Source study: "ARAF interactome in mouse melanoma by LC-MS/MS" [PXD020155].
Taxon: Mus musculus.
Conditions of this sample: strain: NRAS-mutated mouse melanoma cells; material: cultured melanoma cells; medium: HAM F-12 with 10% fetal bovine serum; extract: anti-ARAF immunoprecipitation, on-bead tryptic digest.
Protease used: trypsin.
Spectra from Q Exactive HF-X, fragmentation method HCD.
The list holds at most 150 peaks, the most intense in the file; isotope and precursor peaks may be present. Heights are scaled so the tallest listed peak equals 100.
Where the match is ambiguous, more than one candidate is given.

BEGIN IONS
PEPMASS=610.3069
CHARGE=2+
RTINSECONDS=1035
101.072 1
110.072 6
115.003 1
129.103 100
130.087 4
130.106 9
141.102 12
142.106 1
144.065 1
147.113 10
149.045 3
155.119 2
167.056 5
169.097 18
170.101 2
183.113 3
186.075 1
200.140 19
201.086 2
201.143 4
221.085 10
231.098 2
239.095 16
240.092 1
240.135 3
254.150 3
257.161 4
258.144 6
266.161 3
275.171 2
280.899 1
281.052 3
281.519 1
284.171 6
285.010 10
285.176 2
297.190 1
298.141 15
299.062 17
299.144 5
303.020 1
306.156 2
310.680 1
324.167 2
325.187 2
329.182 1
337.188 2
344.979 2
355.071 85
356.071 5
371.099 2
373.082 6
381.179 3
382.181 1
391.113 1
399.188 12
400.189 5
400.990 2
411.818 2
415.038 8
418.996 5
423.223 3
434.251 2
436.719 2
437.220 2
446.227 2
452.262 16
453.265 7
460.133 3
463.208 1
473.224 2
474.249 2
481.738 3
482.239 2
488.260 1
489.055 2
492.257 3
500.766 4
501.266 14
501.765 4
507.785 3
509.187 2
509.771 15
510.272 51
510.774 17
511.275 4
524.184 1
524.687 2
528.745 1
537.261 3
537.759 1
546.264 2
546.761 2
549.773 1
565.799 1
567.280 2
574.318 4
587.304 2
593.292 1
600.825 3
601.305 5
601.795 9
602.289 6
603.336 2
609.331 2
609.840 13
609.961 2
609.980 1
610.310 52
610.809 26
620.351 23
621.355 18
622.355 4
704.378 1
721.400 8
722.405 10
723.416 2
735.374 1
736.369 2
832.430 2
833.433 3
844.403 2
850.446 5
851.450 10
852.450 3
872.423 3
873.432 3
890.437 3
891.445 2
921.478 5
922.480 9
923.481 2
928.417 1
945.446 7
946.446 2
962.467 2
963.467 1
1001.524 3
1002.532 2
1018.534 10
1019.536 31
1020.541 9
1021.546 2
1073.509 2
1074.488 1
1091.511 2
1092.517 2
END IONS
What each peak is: 147.113 -> y1 +K; 275.171 -> y2 +Q; 833.433 -> y6; 962.467 -> y7 +E; 481.738 -> y7^2; 1091.511 -> y8 +E; 546.264 -> y8^2; 258.144 -> b2 +KE; 945.446 -> b7; 473.224 -> b7^2; 1073.509 -> b8 +Q; 537.261 -> b8^2; 129.103 -> y1-H2O; 130.087 -> y1-NH3; 257.161 -> y2-H2O; 1074.488 -> y8-NH3; 240.135 -> b2-H2O; 928.417 -> b7-NH3; 528.745 -> b8-NH3^2; 601.305 -> precursor-H2O^2; 601.795 -> precursor-NH3^2; 610.310 -> precursor^2; 101.072 -> Imm-Q; 130.106 -> y1-H2O+i; 482.239 -> y7^2+i; 537.759 -> b8^2+i; 546.761 -> y8^2+i; 610.809 -> precursor^2+i; 946.446 -> b7+i; 963.467 -> y7+i; 1092.517 -> y8+i
Candidates, best first: {"KEERSWEQK": "90%"}
Molecular formula: C52H82N16O18
Calculated mass: 1218.5993 Da
Matched intensity: 28%
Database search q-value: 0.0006
Organism: Mus musculus
Observed mass: 1218.599 Da
Residues the ladder does not order: R4-E7
Probably mixed in: AKPAETPAPAHK [z=2] - 200.140 -> b2; 284.171 -> y2; 297.190 -> b3; 452.262 -> y4; 620.351 -> y6; 721.400 -> y7; 850.446 -> y8; 921.478 -> y9; 1018.534 -> y10